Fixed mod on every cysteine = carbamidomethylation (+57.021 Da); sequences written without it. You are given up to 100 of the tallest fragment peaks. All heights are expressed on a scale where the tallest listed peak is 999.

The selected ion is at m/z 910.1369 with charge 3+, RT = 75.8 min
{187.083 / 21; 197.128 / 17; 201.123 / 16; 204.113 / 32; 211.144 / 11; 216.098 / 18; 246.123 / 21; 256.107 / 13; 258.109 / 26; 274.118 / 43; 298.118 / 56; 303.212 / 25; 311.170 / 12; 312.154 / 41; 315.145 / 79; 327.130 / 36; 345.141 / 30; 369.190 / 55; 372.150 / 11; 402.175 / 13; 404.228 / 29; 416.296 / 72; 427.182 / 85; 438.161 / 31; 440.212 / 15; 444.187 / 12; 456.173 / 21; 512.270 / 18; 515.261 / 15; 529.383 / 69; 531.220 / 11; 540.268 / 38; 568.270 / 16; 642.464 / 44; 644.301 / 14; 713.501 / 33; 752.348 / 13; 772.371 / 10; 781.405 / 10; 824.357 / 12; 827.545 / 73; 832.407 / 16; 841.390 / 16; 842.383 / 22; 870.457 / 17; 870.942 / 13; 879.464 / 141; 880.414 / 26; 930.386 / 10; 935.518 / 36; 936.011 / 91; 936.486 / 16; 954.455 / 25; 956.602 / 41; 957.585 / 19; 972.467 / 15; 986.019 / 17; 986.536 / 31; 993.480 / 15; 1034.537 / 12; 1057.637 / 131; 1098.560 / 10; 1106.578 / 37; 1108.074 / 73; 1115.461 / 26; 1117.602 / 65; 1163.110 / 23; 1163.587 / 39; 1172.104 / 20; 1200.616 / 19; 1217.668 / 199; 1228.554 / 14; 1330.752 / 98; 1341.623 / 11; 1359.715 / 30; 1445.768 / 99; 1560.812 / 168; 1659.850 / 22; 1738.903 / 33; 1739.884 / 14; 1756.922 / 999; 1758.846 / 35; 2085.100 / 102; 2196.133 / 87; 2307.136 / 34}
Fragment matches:
- y15, 1756.92
- y10, 1217.67
- y13, 1560.81
- y9, 1057.64
- y18, 2085.10
- y12, 1445.77
- y11, 1330.75
- y19-H2O, 2196.13
- internal PVDD, 427.18
- internal WQ, 315.15
- y7, 827.55
- y3, 416.30
- y4, 529.38
- b3-H2O, 369.19
- y5, 642.46
- internal SW, 274.12
- y8, 956.60
- internal PVD, 312.15
- internal PVDDL, 540.27
- internal ENT-H2O, 327.13
- y16++, 935.52
- y6, 713.50
- y15-H2O, 1738.90
- internal ENT, 345.14
- internal QE, 258.11
- y2, 303.21
- b8-H2O, 954.46
- y20-NH3++, 1163.11
- y14, 1659.85
- b7-NH3, 842.38
- internal SW-CO, 246.12
- internal NT, 216.10
- y15-NH3++, 870.46
- y17++, 986.02
- internal PV, 197.13
- b7-H2O, 841.39
- b2, 201.12
- b8, 972.47
- b4, 515.26
- b5, 644.30
- y15-NH3, 1739.88
- internal SWQ, 402.18
- internal SW-H2O, 256.11
- internal WQE, 444.19
- y18-NH3++, 1034.54
- internal LP, 211.14
- internal QEN, 372.15
- internal SWQE, 531.22
- y20+++, 781.41
- y19-H2O++, 1098.56
Likeliest peptide: LSWQENTLPVDDLCTENAIILKR
How sure: 98%
Share of listed intensity explained: 74%
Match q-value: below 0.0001
Species: Sordaria macrospora
Observed mass: 2727.389 Da
Order not fixed by the main ion series: L1-S2, K22-R23

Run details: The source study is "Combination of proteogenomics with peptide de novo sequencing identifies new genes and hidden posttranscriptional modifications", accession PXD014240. This sample is of Sordaria macrospora origin. Recorded for this sample: strain: R19027 (wild type); genotype: wild type; genome: PRJNA391581; material: mycelium; time: 7 days; medium: BMM liquid medium; method: trypsin digestion, pH 8. Digestion enzyme: trypsin.